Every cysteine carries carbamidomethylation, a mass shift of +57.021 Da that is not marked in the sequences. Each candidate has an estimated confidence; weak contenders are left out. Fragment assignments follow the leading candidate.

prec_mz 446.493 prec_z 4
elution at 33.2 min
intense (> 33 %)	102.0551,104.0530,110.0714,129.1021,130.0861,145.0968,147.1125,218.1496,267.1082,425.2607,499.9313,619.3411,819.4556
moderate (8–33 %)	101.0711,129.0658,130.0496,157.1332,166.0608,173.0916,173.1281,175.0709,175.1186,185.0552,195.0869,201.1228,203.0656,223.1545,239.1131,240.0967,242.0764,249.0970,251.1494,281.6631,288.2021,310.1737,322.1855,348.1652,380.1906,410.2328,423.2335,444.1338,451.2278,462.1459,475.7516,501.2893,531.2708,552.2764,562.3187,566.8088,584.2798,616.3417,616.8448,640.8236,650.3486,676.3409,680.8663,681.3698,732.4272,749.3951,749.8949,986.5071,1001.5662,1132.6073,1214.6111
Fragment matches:
immonium Q: 101.0711
immonium E: 102.0551
immonium M: 104.0530
immonium H: 110.0714
y1-H2O: 129.1021
y1-NH3: 130.0861
a2: 145.0968
y1: 147.1125
b2: 173.0916
y2-NH3: 201.1228
y2: 218.1496
internal IH-CO: 223.1545
internal HE-CO: 239.1131
internal HE-H2O: 249.0970
internal IH: 251.1494
internal HE: 267.1082
internal AIH: 322.1855
internal IHE: 380.1906
b4: 423.2335
b12³⁺: 451.2278
y13³⁺: 499.9313
y9²⁺: 501.2893
b5: 552.2764
y10²⁺: 566.8088
y11²⁺: 616.3417
y11²⁺ 13C: 616.8448
b12²⁺: 676.3409
y12²⁺: 680.8663
y12²⁺ 13C: 681.3698
y13²⁺: 749.3951
y13²⁺ 13C: 749.8949
y9: 1001.5662
y10: 1132.6073
Peptide call: TAIHEVMEQGRVTIAK
Probability: 0.99
Modified residues: none
Elemental formula: C76H131N23O24S
Calculated mass: 1781.9458 Da
Bonds covered: 9 of 15
Species: Homo sapiens
Residues the ladder does not order: T1-A2, E8-V12, T13-I14

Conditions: Species of origin: Homo sapiens. Proteolytic enzyme: trypsin. The fragmentation method was HCD.